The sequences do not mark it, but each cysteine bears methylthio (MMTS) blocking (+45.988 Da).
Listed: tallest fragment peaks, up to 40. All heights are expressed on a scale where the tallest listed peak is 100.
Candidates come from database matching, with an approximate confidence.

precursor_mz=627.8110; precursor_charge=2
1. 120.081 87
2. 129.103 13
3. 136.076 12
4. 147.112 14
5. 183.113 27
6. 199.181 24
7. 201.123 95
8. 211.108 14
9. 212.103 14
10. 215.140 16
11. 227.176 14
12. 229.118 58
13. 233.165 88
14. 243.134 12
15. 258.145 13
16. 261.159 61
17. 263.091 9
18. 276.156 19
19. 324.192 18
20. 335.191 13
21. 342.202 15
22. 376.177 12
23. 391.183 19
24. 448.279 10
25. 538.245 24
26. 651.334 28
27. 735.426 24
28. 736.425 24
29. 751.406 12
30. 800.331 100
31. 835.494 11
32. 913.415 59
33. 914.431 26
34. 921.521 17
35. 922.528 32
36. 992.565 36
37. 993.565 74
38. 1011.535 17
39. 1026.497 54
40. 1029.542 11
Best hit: EVLLCLFDEK [almost certain]
Formula: C56H91N11O17S2
Theoretical neutral mass: 1253.6036 Da
Backbone bonds with an ion: 8 of 9
From protein: Tryptophan 2,3-dioxygenase (Tdo2, P21643)
Location: 262-271
Measured neutral mass: 1253.607 Da
Stretches of unproven order: E1-V2
Matched peaks: 120.081 Imm-F, 129.103 y1-H2O, 147.112 y1, 199.181 int. LL-CO, 201.123 a2, 211.108 b2-H2O, 227.176 int. LL, 229.118 b2, 258.145 y2-H2O, 276.156 y2, 324.192 b3-H2O, 342.202 b3, 391.183 y3, 538.245 y4, 651.334 y5, 800.331 y6, 913.415 y7, 1026.497 y8
Apparently also in the isolation window: FLASVSTVLTSK [z=2] - 261.159 b2, 335.191 y3, 448.279 y4, 735.426 y7, 921.521 y9, 992.565 y10

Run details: organism=Rattus norvegicus. Conditions of this sample: strain: BXH6 recombinant inbred; material: liver; genotype: Tuft1 nonsense mutant. Digestion protease: trypsin. MS2 spectra: HCD, acquired on Orbitrap Exploris 480.